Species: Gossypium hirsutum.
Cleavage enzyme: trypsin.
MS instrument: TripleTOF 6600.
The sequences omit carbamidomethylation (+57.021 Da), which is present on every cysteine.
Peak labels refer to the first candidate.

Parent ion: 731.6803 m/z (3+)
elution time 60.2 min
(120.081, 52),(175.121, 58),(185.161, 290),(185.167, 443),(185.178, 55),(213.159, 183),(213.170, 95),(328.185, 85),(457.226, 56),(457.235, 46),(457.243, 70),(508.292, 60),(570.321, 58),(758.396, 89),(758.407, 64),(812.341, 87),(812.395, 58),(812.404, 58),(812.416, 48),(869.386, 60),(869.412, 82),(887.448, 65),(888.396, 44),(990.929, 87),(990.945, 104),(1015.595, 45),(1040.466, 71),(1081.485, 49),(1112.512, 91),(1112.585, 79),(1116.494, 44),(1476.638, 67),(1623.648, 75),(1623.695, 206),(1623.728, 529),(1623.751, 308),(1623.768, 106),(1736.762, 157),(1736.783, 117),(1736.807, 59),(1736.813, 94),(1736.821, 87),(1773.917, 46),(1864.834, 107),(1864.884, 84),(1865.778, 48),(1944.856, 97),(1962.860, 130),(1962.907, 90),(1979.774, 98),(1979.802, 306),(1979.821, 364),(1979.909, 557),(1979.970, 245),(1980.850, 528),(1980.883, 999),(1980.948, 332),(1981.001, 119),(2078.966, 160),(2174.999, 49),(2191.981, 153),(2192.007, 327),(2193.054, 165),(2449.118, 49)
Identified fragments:
120.081,Imm-F
175.121,y1+
185.167,a2+
213.159,b2+
328.185,b3+
457.226,b4+
457.235,VDEI internal
508.292,y4+
570.321,b5+
758.396,y6+
990.945,y16++
1040.466,y17++
1116.494,y9-H2O+
1476.638,y12+
1623.728,y13+
1736.807,y14+
1962.860,y16-H2O+
1980.883,y16+
Peptide candidates:
1) LVDEIFNNNPQESYFVSR plus a sodium ion in place of a proton (+21.982 Da), site not determined - very likely, 90%
Neutral mass: 2192.019 Da